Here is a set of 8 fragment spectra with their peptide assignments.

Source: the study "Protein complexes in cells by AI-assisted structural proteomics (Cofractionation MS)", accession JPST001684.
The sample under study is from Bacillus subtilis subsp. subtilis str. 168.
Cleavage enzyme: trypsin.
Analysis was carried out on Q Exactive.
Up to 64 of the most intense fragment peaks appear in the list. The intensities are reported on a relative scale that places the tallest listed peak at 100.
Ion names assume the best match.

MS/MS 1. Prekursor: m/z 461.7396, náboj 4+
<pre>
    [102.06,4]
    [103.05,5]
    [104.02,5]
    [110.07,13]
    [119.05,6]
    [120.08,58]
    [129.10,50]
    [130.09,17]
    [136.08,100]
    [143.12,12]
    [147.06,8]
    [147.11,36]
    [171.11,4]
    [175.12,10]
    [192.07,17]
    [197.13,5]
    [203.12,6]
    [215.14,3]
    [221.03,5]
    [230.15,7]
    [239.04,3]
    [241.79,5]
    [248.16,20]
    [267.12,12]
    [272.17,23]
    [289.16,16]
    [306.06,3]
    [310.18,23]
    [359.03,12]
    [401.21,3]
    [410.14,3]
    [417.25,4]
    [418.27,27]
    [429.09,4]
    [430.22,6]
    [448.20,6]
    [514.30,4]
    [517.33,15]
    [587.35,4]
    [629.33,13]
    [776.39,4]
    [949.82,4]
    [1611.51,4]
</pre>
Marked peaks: {"136.08": "imm(Y)", "120.08": "imm(F)", "129.10": "y(1)-H2O", "147.11": "y(1)", "418.27": "y(4)", "248.16": "y(2)", "130.09": "y(1)-NH3", "517.33": "y(5)", "143.12": "int. GI-CO", "230.15": "b(2)", "197.13": "int. IT-H2O", "171.11": "int. GI", "215.14": "int. IT"}
Best candidate: KTNFRDDC[+71.0371]LYVGITK (prob. 0.90)

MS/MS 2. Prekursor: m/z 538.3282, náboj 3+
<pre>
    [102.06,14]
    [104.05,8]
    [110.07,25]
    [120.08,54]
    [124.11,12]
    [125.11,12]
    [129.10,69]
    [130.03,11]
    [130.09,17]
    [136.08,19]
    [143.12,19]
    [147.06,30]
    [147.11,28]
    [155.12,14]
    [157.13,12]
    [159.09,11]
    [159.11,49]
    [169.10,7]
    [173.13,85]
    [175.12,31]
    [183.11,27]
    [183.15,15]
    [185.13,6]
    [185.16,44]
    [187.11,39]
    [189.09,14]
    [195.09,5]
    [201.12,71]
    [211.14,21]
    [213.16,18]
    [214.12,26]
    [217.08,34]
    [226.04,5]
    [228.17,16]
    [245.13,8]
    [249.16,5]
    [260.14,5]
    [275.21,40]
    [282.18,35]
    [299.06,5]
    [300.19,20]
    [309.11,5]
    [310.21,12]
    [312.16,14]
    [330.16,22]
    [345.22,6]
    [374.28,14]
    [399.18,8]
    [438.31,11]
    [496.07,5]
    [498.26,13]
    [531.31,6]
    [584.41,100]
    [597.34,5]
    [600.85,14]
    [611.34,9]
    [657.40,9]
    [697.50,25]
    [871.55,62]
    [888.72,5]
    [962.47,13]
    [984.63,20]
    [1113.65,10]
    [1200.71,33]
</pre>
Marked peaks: {"584.41": "y(5)", "173.13": "a(2)", "201.12": "b(2)", "129.10": "y(1)-H2O", "871.55": "y(7)", "159.11": "int. SV-CO", "185.16": "int. VL-CO", "275.21": "y(2)", "187.11": "int. SV", "282.18": "b(3)-H2O", "217.08": "int. SE", "147.11": "y(1)", "183.11": "b(2)-H2O", "697.50": "y(6)", "330.16": "int. LSE", "211.14": "int. LP", "984.63": "y(8)", "300.19": "b(3)", "213.16": "int. VL", "130.09": "y(1)-NH3", "228.17": "int. VK", "183.15": "int. LP-CO", "312.16": "int. LSE-H2O", "189.09": "int. SE-CO", "102.06": "imm(E)", "374.28": "y(3)", "600.85": "y(10) 2+", "310.21": "int. PLV", "438.31": "int. PLVK", "611.34": "b(6)-H2O", "657.40": "y(11) 2+", "169.10": "int. SV-H2O"}
Best candidate: LSVLSELC[+71.0371]LPLVKK (prob. 0.90)

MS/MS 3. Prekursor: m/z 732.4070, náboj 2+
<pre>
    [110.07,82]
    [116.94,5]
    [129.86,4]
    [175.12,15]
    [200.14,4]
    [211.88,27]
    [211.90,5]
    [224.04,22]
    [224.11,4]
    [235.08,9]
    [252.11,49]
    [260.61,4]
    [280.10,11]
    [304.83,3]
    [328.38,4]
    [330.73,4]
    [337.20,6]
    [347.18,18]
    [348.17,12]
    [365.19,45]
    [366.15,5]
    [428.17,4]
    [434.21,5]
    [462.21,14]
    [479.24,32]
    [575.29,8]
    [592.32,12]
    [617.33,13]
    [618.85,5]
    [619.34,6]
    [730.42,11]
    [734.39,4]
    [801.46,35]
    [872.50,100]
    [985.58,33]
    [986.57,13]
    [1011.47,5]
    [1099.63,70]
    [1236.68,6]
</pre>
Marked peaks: {"872.50": "y(8)", "110.07": "imm(H)", "1099.63": "y(10)", "252.11": "int. NH", "365.19": "b(3)", "801.46": "y(7)", "985.58": "y(9)", "479.24": "b(4)", "347.18": "b(3)-H2O", "175.12": "y(1)", "462.21": "b(4)-NH3", "617.33": "y(5)", "592.32": "b(5)", "348.17": "b(3)-NH3", "730.42": "y(6)", "575.29": "b(5)-NH3", "337.20": "a(3)", "1236.68": "y(11)", "619.34": "y(11) 2+ iso1", "366.15": "int. NHN", "618.85": "y(11) 2+", "200.14": "a(2)", "734.39": "b(7)", "224.11": "int. NH-CO"}
Best candidate: INHNIAALNTLNR (prob. 0.99)

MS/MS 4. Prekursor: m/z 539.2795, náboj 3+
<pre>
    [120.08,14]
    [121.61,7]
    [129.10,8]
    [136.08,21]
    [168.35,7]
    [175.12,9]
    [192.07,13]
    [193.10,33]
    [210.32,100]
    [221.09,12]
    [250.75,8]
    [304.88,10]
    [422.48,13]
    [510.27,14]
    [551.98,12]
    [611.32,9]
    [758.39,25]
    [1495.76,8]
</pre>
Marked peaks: {"758.39": "y(6)", "136.08": "imm(Y)", "510.27": "y(4)", "120.08": "imm(F)", "175.12": "y(1)", "611.32": "y(5)", "129.10": "b(2) 2+"}
Best candidate: KKQDMVQFTTAYR (prob. 0.90)

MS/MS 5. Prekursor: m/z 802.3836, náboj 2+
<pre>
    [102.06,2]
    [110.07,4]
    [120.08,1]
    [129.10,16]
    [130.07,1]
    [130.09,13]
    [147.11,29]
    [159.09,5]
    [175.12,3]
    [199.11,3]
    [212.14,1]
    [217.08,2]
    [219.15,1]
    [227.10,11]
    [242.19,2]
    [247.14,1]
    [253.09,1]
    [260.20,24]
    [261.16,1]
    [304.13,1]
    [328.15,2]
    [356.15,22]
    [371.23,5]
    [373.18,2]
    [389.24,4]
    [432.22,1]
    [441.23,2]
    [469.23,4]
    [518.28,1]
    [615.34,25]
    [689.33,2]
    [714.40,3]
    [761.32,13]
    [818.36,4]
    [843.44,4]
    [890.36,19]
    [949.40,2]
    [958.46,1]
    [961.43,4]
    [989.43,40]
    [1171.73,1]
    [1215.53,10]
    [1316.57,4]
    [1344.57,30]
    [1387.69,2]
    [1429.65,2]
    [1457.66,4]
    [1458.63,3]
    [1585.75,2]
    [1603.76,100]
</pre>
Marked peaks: {"1603.76": "parent", "989.43": "b(8)", "1344.57": "b(11)", "147.11": "y(1)", "615.34": "y(5)", "260.20": "y(2)", "356.15": "int. PEE", "890.36": "b(7)", "129.10": "y(1)-H2O", "130.09": "y(1)-NH3", "761.32": "b(6)", "227.10": "int. PE", "1215.53": "b(10)", "159.09": "imm(W)", "371.23": "y(3)-H2O", "1457.66": "b(12)", "469.23": "int. PEEI", "843.44": "y(7)", "1316.57": "a(11)", "389.24": "y(3)", "714.40": "y(6)", "199.11": "int. PE-CO", "1387.69": "y(11)", "102.06": "imm(E)", "373.18": "b(3)", "217.08": "b(2)", "242.19": "y(2)-H2O", "518.28": "y(4)"}
Best candidate: SERSWDEVPEEIK (prob. 0.99)

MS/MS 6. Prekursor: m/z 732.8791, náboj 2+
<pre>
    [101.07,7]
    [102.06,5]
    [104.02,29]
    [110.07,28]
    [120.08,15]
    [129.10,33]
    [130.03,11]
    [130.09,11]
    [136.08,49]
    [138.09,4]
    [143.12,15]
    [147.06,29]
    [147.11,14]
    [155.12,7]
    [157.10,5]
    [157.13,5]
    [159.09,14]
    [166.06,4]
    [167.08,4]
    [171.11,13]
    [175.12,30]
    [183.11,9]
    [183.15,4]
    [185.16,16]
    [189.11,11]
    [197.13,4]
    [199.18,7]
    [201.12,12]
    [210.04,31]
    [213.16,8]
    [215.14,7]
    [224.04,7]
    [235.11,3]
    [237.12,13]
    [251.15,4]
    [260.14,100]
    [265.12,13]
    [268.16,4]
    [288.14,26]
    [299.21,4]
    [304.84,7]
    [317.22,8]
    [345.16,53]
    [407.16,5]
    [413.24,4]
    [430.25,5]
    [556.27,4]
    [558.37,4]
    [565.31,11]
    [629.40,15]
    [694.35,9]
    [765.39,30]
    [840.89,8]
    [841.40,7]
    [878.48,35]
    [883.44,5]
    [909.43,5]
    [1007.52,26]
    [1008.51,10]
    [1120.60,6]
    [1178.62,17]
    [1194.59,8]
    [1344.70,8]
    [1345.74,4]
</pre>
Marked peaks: {"260.14": "a(2)", "345.16": "b(3)", "136.08": "imm(Y)", "878.48": "y(7)", "175.12": "y(1)", "765.39": "y(6)", "147.06": "a(1)", "1007.52": "y(8)", "288.14": "b(2)", "143.12": "int. LG-CO", "171.11": "int. LG", "565.31": "y(4)", "694.35": "y(5)", "1120.60": "y(9)", "102.06": "imm(E)", "407.16": "int. EYN"}
Best candidate: C[+71.0371]LGLELAEYNIR (prob. 0.90)

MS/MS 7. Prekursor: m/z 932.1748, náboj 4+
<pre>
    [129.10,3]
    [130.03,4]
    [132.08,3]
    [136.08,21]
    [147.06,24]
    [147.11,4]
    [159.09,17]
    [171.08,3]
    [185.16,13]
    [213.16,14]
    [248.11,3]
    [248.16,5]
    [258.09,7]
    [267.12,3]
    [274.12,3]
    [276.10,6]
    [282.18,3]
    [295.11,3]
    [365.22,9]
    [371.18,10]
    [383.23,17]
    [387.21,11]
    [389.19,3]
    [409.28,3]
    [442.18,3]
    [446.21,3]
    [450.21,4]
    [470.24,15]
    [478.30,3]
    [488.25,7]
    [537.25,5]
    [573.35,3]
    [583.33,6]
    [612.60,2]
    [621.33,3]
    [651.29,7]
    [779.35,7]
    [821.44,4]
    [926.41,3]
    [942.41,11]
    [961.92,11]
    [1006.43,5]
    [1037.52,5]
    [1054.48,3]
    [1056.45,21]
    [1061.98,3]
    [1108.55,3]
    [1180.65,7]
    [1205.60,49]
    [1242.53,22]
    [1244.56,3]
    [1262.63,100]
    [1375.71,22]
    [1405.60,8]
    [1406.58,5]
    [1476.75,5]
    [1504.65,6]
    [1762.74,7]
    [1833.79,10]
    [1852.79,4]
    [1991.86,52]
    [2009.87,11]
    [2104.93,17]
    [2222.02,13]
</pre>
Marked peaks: {"1991.86": "b(19)-H2O", "1242.53": "y(9)", "1056.45": "y(8)", "136.08": "imm(Y)", "159.09": "imm(W)", "2104.93": "b(20)-H2O", "2222.02": "b(21)", "2009.87": "b(19)", "961.92": "b(18) 2+", "942.41": "y(7)", "1833.79": "b(17)-H2O", "1405.60": "y(10)", "1762.74": "b(16)-H2O", "651.29": "y(5)", "779.35": "y(6)", "1504.65": "y(11)", "537.25": "y(4)", "450.21": "y(3)", "267.12": "a(2)", "926.41": "b(17) 2+", "1061.98": "b(20) 2+", "295.11": "b(2)", "442.18": "b(3)"}
Best candidate: MYFLTAHHC[+71.0371]GMGTASTAASIVVYWNYQNSTC[+71.0371]R (prob. 0.90)

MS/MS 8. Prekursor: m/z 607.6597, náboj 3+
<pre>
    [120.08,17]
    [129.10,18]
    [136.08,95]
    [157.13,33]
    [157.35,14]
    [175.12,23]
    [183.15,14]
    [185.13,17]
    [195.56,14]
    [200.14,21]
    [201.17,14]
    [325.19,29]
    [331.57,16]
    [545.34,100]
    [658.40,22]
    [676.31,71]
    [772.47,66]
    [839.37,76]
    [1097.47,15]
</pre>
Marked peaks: {"545.34": "y(5)", "136.08": "imm(Y)", "839.37": "b(6)", "676.31": "b(5)", "772.47": "y(7)", "325.19": "int. PIN", "175.12": "y(1)", "120.08": "imm(F)"}
Best candidate: ERFQDYPINIGLLSR (prob. 0.90)